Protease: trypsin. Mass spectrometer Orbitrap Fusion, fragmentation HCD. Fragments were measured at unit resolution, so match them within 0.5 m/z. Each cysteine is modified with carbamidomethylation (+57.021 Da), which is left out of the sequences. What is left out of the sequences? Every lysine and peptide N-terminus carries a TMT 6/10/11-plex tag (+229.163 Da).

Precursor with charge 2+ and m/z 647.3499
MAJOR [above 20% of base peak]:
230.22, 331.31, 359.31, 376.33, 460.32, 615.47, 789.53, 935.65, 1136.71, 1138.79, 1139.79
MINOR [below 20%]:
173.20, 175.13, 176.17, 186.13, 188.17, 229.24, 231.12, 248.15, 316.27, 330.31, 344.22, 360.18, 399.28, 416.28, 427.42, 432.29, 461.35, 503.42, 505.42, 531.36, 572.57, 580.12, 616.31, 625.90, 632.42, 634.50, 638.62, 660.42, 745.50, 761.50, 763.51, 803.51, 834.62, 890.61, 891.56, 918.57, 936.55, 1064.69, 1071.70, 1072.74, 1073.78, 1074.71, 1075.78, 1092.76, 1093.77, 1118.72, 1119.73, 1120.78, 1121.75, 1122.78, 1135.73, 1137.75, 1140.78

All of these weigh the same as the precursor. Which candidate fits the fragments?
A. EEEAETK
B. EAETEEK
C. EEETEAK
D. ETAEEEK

Best fit: D

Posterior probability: 99%
Marked peaks: 376.33 -> y1+; 505.42 -> y2+; 634.50 -> y3+; 763.51 -> y4+; 834.62 -> y5+; 935.65 -> y6+; 359.31 -> b1+; 460.32 -> b2+; 531.36 -> b3+; 660.42 -> b4+; 789.53 -> b5+; 745.50 -> y4-H2O+; 331.31 -> a1+; 432.29 -> a2+; 503.42 -> a3+; 632.42 -> a4+; 761.50 -> a5+; 890.61 -> a6+; 918.57 -> b6+ or y6-NH3+; 638.62 -> precursor-H2O++; 360.18 -> b1+ isotope; 461.35 -> b2+ isotope; 936.55 -> y6+ isotope